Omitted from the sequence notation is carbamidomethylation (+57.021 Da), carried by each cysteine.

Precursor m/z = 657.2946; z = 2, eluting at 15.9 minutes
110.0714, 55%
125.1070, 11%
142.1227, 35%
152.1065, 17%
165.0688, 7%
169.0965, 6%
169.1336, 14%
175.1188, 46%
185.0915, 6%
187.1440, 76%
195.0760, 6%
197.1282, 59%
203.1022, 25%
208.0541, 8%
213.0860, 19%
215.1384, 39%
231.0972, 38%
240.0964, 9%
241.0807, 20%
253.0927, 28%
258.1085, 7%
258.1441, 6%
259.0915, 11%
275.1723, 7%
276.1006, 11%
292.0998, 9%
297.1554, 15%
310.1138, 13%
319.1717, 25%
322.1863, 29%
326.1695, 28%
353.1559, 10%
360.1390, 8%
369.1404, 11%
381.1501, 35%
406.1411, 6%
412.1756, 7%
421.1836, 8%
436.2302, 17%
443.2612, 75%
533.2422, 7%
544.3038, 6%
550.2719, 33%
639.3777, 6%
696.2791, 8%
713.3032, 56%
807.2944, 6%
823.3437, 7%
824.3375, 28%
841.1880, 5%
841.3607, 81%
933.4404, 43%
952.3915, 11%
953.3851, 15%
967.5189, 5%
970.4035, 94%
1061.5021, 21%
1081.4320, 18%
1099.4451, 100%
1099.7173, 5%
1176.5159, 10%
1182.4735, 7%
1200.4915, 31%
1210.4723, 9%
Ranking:
- LTEEQM[Dioxidation]NNFR, strong, 90%
Elemental formula: C53H84N16O21S | Error: +2.2 ppm | Cleavages seen: 9 of 9 | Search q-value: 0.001 | Neutral mass: 1312.575 Da | Stretches of unproven order: none
Identified fragments:
m/z 175.1188: y1
m/z 187.1440: a2
m/z 197.1282: b2-18
m/z 203.1022: int. TE-28
m/z 213.0860: int. TE-18
m/z 215.1384: b2
m/z 231.0972: int. TE
m/z 240.0964: int. EQ-18
m/z 241.0807: int. EE-18
m/z 258.1085: int. EQ
m/z 259.0915: int. EE
m/z 322.1863: y2
m/z 326.1695: b3-18
m/z 360.1390: int. TEE
m/z 406.1411: int. QM[Dioxidation]N
m/z 421.1836: y6^2
m/z 436.2302: y3
m/z 533.2422: y4-17
m/z 550.2719: y4
m/z 696.2791: y5-17
m/z 713.3032: y5
m/z 824.3375: y6-17
m/z 841.3607: y6
m/z 952.3915: y7-18
m/z 953.3851: y7-17
m/z 970.4035: y7
m/z 1081.4320: y8-18
m/z 1099.4451: y8
m/z 1182.4735: y9-18
m/z 1200.4915: y9

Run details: Proteolytic enzyme: trypsin. Instrument used: Q Exactive. Fragmentation used: HCD.